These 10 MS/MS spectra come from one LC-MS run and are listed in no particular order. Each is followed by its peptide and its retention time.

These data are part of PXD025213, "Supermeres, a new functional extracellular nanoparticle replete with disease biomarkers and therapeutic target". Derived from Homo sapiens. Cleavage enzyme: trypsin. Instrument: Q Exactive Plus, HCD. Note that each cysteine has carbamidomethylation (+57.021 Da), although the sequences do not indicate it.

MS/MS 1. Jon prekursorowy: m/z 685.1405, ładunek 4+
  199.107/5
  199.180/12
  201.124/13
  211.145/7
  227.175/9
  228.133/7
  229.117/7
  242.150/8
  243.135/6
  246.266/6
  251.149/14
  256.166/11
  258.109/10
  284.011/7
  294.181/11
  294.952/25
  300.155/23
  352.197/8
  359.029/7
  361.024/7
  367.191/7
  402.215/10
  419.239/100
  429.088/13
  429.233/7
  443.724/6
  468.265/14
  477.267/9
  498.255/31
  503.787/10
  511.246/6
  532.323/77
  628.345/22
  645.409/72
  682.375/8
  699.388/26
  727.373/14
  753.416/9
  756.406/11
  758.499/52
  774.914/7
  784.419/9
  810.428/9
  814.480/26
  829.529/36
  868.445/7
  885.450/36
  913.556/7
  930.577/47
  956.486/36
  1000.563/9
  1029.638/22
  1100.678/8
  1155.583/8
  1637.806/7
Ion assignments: 419.239: y3 +PFR, 532.323: y4 +L, 645.409: y5 +L, 758.499: y6 +L, 829.529: y7 +A, 930.577: y8 +T, 1029.638: y9 +V, 1100.678: y10 +A, 251.149: b2 +LH, 352.197: b3 +T, 628.345: b5 +YL, 699.388: b6 +A, 756.406: b7 +G, 885.450: b8 +E, 956.486: b9 +A, 727.373: b14++, 402.215: y3-NH3, 913.556: y8-NH3, 774.914: b15-H2O++, 810.428: b16-H2O++, 199.107: internal PT, 199.180: internal LL-CO, 201.124: internal VT, 211.145: internal LP, 227.175: internal LL, 229.117: internal DL, 242.150: internal LAG, 256.166: internal LAA, 258.109: internal AGE, 300.155: internal LAD, 498.255: internal PTLAD
What it could be:
- LHTYLAGEAPTLADLAAVTALLLPFR (prob. 0.99)
Eluted at 154.7 min

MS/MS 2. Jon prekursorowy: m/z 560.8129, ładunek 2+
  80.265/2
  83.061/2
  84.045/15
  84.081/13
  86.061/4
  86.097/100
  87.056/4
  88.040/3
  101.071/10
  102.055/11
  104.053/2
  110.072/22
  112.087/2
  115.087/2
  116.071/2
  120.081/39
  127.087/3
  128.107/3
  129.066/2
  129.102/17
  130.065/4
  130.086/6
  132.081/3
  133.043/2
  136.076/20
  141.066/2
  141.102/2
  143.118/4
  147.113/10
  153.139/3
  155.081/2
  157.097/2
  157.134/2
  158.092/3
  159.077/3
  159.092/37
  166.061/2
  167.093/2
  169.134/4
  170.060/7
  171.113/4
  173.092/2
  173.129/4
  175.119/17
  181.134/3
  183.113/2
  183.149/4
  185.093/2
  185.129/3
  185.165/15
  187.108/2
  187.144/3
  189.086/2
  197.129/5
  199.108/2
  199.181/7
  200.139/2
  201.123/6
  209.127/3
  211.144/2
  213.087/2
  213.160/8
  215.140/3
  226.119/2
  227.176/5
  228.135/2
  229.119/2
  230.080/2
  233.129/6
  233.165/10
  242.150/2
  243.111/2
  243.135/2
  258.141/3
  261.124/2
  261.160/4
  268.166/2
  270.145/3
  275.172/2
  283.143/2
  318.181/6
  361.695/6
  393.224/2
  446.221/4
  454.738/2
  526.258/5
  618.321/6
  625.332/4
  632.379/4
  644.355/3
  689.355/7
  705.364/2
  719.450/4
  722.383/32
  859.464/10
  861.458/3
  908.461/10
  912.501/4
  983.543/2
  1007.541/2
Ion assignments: 175.119: y1 +R, 526.258: y4 +SYT, 625.332: y5 +V, 722.383: y6 +P, 361.695: y6++, 908.461: y7 +W, 454.738: y7++, 1007.541: y8 +V, 213.160: b2 +IV, 158.092: y1-NH3, 705.364: y6-NH3, 446.221: y7-NH3++, 185.165: a2, 169.134: internal PV-CO, 187.108: internal VS, 197.129: internal PV, 86.097: imm. L/I, 112.087: imm. R-NH3, 136.076: imm. Y, 159.092: imm. W
What it could be:
- IVWPVSYTR (prob. 0.99)
Eluted at 75.7 min

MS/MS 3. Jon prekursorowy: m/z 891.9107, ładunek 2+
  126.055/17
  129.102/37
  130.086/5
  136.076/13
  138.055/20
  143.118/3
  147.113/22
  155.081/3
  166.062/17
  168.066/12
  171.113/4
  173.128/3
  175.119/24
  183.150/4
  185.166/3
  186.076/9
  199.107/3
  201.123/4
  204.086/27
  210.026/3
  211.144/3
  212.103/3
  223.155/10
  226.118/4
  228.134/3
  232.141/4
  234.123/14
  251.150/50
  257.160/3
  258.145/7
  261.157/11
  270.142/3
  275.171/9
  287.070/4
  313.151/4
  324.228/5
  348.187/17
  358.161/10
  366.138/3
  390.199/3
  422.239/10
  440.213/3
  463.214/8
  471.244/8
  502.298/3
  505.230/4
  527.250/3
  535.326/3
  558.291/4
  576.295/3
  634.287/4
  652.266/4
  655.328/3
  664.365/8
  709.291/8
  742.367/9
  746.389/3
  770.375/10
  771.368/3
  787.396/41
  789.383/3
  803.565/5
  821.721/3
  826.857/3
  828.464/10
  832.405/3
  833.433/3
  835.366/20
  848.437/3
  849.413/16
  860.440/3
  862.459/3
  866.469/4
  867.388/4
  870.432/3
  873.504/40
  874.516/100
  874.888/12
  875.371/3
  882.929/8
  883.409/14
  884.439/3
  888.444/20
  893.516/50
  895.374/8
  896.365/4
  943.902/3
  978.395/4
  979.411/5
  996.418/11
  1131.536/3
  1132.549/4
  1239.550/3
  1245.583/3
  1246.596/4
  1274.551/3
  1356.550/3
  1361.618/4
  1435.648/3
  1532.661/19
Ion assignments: 147.113: y1 +K, 261.157: y2 +N, 348.187: y3 +S, 463.214: y4 +D, 576.295: y5 +L, 787.396: y7 +PN, 888.444: y8 +T, 1131.536: y10 +GW, 1245.583: y11 +N, 1532.661: y14 +GDD, 835.366: y15++ +H, 251.150: b2 +LH, 652.266: b6, 709.291: b7 +G, 895.374: b8 +W, 996.418: b9 +T, 129.102: y1-H2O, 130.086: y1-NH3, 558.291: y5-H2O, 770.375: y7-NH3, 870.432: y8-H2O, 826.857: y15-NH3++, 978.395: b9-H2O, 223.155: a2, 313.151: internal TPN, 440.213: internal PNLD, 1132.549: y10 isotope, 1246.596: y11 isotope
What it could be:
- LHGDDNGWTPNLDSNK (prob. 0.99)
Eluted at 55.7 min

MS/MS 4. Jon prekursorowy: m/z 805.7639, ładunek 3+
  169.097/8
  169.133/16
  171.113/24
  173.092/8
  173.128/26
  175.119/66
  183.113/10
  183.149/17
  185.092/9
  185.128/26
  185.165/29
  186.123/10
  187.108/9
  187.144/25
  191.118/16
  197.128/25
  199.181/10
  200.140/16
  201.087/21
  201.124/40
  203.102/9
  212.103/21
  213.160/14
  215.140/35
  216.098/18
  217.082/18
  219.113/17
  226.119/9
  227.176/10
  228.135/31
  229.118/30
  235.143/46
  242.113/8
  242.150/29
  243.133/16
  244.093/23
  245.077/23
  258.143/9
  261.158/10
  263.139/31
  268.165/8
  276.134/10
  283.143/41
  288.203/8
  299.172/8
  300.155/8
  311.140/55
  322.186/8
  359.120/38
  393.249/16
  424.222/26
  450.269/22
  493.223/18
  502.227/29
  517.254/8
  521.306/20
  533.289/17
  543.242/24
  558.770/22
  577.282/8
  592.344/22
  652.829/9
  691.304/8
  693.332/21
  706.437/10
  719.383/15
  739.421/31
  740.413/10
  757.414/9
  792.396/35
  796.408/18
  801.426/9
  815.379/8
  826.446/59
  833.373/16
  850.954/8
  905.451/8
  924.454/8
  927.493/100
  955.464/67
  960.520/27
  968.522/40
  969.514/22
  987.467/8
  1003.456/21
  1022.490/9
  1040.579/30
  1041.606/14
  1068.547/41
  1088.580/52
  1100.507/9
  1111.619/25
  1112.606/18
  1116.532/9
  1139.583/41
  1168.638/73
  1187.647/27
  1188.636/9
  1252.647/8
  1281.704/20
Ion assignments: 393.249: y3 +FVK, 197.128: y3++, 450.269: y4 +G, 521.306: y5 +A, 261.158: y5++, 592.344: y6 +A, 739.421: y7 +F, 826.446: y8 +S, 927.493: y9 +T, 1040.579: y10 +I, 1111.619: y11 +A, 1168.638: y12 +G, 1281.704: y13 +L, 263.139: b2 +VY, 691.304: b7, 833.373: b9 +AA, 1068.547: y23-NH3++, 815.379: b9-H2O, 1003.456: b11-H2O, 1116.532: b12-H2O, 235.143: a2, 242.150: internal LGA, 276.134: internal AGF
What it could be:
- VYNGAADAASTLLGAITSFAAGFVK (prob. 0.99)
Eluted at 164.3 min

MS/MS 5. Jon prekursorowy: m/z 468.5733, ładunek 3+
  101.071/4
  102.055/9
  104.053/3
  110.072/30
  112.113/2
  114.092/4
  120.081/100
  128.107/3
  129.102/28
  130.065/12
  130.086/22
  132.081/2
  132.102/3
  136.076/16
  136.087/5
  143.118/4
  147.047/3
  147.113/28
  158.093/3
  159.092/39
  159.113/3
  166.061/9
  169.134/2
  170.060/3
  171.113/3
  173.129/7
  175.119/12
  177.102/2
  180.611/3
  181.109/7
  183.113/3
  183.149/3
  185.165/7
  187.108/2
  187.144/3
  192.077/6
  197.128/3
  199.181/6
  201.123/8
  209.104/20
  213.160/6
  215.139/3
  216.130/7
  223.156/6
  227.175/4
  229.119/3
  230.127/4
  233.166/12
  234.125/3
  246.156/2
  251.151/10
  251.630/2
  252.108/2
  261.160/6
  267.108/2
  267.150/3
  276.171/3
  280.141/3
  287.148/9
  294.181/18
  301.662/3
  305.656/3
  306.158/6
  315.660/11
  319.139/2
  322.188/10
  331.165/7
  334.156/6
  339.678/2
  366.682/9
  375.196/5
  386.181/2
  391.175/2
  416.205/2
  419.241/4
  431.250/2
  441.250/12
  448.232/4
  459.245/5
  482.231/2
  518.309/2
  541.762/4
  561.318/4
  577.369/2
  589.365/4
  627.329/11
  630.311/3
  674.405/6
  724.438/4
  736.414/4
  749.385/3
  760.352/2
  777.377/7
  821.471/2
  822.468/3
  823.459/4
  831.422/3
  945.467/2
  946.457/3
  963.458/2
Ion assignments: 147.113: y1 +K, 294.181: y2 +F, 441.250: y3 +F, 627.329: y4 +W, 831.422: y6 +GF, 945.467: y7 +N, 541.762: y8++ +H, 209.104: b2 +AH, 322.188: b3 +I, 459.245: b4 +H, 230.127: b4++, 287.148: b5++ +N, 630.311: b6 +G, 315.660: b6++, 777.377: b7 +F, 963.458: b8 +W, 482.231: b8++, 129.102: y1-H2O, 130.086: y1-NH3, 276.171: y2-H2O, 305.656: y4-NH3++, 760.352: b7-NH3, 181.109: a2, 431.250: a4, 749.385: a7, 223.156: internal HI-CO, 251.151: internal HI, 252.108: internal HN, 306.158: internal FW-CO, 319.139: internal NGF, 334.156: internal FW, 391.175: internal GFW, 110.072: imm. H, 120.081: imm. F, 159.092: imm. W
What it could be:
- AHIHNGFWFFK (prob. 0.99)
Eluted at 85.2 min

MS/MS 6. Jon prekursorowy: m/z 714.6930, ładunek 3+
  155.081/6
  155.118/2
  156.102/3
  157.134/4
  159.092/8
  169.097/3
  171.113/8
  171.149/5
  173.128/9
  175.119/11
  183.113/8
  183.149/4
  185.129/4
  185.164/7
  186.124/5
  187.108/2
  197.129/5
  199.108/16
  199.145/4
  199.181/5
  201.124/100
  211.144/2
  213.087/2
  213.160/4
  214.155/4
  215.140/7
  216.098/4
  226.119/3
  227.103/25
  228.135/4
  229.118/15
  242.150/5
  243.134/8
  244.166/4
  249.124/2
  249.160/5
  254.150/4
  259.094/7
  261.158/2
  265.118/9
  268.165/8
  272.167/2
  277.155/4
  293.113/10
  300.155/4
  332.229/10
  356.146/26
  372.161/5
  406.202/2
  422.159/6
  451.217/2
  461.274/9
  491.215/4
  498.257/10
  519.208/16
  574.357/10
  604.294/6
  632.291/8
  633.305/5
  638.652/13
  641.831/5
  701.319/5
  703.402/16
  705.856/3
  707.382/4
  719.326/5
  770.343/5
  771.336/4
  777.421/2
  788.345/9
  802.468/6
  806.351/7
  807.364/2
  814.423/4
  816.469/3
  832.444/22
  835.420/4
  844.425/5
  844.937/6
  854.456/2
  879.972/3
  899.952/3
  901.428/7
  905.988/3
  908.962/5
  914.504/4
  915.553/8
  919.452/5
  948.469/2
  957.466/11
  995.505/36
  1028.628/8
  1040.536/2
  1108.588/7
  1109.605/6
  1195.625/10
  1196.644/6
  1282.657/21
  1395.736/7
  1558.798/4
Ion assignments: 332.229: y3 +GKK, 461.274: y4 +E, 574.357: y5 +I, 703.402: y6 +E, 832.444: y7 +E, 995.505: y8 +Y, 498.257: y8++, 1108.588: y9 +I, 1195.625: y10 +S, 1282.657: y11 +S, 641.831: y11++, 1395.736: y12 +L, 1558.798: y13 +Y, 844.425: y14++ +E, 957.466: y16++ +PE, 638.652: y16+++, 229.118: b2 +DL, 814.423: y7-H2O, 835.420: y14-H2O++, 899.952: y15-H2O++, 948.469: y16-H2O++, 201.124: a2, 183.149: internal LP-CO, 186.124: internal GK, 199.108: internal PE-CO, 211.144: internal LP, 215.140: internal EI-CO, 227.103: internal PE, 243.134: internal EI, 249.160: internal YL-CO, 259.094: internal EE, 265.118: internal EY-CO, 277.155: internal YL, 293.113: internal EY, 300.155: internal IEG, 356.146: internal PEE, 422.159: internal EEY, 451.217: internal YLSS, 519.208: internal PEEY, 632.291: internal PEEYL, 719.326: internal PEEYLS
What it could be:
- DLPEEYLSSIYEEIEGKK (prob. 0.99)
Eluted at 114.7 min

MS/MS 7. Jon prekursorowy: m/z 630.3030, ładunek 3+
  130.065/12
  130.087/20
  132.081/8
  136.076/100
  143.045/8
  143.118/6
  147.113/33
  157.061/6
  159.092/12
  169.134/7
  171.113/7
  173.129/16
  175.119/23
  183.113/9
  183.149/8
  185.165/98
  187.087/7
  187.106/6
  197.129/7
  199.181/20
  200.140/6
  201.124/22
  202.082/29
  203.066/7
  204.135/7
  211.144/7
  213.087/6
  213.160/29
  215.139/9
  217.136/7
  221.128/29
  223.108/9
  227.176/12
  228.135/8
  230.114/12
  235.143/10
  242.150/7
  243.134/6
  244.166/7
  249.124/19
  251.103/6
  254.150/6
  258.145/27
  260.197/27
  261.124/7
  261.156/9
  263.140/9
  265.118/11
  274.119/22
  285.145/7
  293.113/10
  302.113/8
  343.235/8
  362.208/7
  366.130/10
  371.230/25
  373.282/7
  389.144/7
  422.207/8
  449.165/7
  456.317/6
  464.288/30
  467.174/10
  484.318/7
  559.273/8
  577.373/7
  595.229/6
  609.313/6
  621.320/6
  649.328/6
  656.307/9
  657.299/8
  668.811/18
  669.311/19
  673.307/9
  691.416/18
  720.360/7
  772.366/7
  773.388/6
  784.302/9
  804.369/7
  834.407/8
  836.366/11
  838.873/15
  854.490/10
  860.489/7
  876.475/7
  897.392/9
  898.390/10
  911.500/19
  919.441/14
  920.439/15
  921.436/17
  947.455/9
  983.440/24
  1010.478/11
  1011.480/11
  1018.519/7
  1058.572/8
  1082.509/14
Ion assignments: 147.113: y1 +K, 422.207: y3 +M[Oxidation]Q, 673.307: y5 +NH, 836.366: y6 +Y, 983.440: y7 +F, 1082.509: y8 +V, 656.307: y10++ +TQ, 838.873: y13++ +SDY, 213.160: b2 +VL, 130.087: y1-NH3, 258.145: y2-NH3, 609.313: y5-CH4SO, 919.441: y7-CH4SO, 185.165: a2, 366.130: internal SDY, 467.174: internal SDYT, 136.076: imm. Y, 920.439: y7-CH4SO isotope, 921.436: y7-CH4SO 2nd isotope
What it could be:
- VLSDYTQVFYNHM[Oxidation]QK (prob. 0.99)
Eluted at 72.0 min

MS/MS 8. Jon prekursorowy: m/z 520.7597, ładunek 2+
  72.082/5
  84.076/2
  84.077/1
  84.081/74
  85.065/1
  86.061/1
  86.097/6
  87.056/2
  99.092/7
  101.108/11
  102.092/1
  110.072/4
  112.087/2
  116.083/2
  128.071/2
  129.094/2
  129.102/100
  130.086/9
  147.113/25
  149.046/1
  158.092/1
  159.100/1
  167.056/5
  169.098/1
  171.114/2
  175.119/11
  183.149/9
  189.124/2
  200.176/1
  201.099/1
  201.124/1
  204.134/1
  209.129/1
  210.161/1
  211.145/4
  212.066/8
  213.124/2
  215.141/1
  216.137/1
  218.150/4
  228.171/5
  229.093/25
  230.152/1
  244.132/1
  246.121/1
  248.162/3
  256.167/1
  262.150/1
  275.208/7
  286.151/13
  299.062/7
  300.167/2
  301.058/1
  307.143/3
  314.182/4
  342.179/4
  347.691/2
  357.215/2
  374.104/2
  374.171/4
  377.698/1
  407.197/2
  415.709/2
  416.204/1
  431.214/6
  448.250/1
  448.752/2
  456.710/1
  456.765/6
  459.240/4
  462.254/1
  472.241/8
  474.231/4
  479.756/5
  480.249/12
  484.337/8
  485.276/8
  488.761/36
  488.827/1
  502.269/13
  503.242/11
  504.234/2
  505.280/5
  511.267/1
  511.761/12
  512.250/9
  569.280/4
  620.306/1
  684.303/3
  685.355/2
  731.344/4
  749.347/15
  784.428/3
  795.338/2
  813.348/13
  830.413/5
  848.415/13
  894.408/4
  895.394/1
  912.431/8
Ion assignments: 147.113: y1 +K, 275.208: y2 +K, 569.280: y4 +M[Oxidation]M[Oxidation], 684.303: y5 +D, 813.348: y6 +E, 456.710: y7++ +V, 228.171: b2 +KV, 357.215: b3 +E, 472.241: b4 +D, 894.408: b7 +M[Oxidation]M[Oxidation]K, 129.102: y1-H2O, 130.086: y1-NH3, 505.280: y4-CH4SO, 620.306: y5-CH4SO, 749.347: y6-CH4SO, 795.338: y6-H2O, 848.415: y7-CH4SO, 895.394: y7-NH3, 210.161: b2-H2O, 211.145: b2-NH3, 830.413: b7-CH4SO, 101.108: a1, 200.176: a2, 488.761: precursor-CH4SO++, 511.761: precursor-H2O++, 512.250: precursor-NH3++, 72.082: imm. V, 84.081: imm. K-NH3
What it could be:
- KVEDM[Oxidation]M[Oxidation]KK (prob. 0.99)
Eluted at 4.6 min

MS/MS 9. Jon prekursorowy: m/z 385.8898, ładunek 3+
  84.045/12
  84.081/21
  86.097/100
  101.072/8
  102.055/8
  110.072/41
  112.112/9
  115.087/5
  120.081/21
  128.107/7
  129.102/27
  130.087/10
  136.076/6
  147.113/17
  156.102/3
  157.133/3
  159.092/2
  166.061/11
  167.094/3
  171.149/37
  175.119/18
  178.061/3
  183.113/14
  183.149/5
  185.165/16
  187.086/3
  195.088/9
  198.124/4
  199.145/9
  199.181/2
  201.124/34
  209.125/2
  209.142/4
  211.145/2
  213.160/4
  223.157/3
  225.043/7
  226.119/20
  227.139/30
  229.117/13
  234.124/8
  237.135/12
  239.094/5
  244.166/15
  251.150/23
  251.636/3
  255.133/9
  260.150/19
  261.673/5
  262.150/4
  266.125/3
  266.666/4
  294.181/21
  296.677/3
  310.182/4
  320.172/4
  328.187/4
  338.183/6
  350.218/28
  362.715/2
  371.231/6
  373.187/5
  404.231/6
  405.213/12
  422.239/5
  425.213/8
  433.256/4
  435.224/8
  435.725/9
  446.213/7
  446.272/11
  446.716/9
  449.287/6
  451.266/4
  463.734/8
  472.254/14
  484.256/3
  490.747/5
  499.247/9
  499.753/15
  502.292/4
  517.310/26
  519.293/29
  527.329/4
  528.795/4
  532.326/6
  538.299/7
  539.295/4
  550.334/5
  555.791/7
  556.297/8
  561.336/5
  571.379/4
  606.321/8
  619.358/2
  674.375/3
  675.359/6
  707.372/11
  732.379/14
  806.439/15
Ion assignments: 147.113: y1 +K, 294.181: y2 +F, 422.239: y3 +Q, 519.293: y4 +P, 260.150: y4++, 606.321: y5 +S, 707.372: y6 +T, 806.439: y7 +V, 472.254: y8++ +H, 528.795: y9++ +I, 213.160: b2 +VI, 350.218: b3 +H, 449.287: b4 +V, 550.334: b5 +T, 129.102: y1-H2O, 130.087: y1-NH3, 404.231: y3-H2O, 405.213: y3-NH3, 251.636: y4-NH3++, 532.326: b5-H2O, 266.666: b5-H2O++, 619.358: b6-H2O, 310.182: b6-H2O++, 185.165: a2, 320.172: internal HVT-H2O, 338.183: internal HVT, 373.187: internal PQF, 451.266: internal IHVT, 84.045: imm. Q-NH3, 84.081: imm. K-NH3, 86.097: imm. L/I, 101.072: imm. Q, 110.072: imm. H, 120.081: imm. F
What it could be:
- VIHVTSPQFK (prob. 0.99)
Another precursor seems to contribute: VVEVLAGHGHLYSR/4 at m/z 384.96, with 175.119: y1, 199.145: b2, 262.150: y2, 328.187: b3, 425.213: y3, 538.299: y4, 675.359: y5, 732.379: y6
Eluted at 53.1 min

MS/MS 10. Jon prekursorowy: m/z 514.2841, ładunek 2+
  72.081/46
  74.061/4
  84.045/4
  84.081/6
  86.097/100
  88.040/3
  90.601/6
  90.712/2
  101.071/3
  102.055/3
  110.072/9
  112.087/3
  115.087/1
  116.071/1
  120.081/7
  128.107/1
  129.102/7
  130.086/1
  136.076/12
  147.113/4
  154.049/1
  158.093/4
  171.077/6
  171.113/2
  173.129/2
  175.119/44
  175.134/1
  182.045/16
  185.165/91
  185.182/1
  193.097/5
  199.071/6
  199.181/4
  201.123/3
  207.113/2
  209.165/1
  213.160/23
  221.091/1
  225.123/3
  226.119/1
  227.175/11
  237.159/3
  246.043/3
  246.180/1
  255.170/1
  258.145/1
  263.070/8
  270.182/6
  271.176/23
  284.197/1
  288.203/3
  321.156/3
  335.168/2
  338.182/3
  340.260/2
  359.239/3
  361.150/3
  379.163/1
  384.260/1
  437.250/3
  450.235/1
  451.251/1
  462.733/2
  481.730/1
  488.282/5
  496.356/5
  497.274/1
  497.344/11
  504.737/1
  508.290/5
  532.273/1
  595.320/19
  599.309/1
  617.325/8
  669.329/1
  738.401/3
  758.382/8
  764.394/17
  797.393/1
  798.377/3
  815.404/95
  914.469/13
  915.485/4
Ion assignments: 175.119: y1 +R, 338.182: y2 +Y, 437.250: y3 +V, 508.290: y4 +A, 595.320: y5 +S, 758.382: y6 +Y, 815.404: y7 +G, 914.469: y8 +V, 213.160: b2 +LV, 270.182: b3 +G, 158.093: y1-NH3, 321.156: y2-NH3, 797.393: y7-H2O, 798.377: y7-NH3, 185.165: a2, 171.113: internal AV, 193.097: internal GY-CO, 221.091: internal GY, 258.145: internal SAV, 379.163: internal GYSA, 72.081: imm. V, 86.097: imm. L/I, 112.087: imm. R-NH3, 136.076: imm. Y
What it could be:
- LVGYSAVYR (prob. 0.99)
Eluted at 54.5 min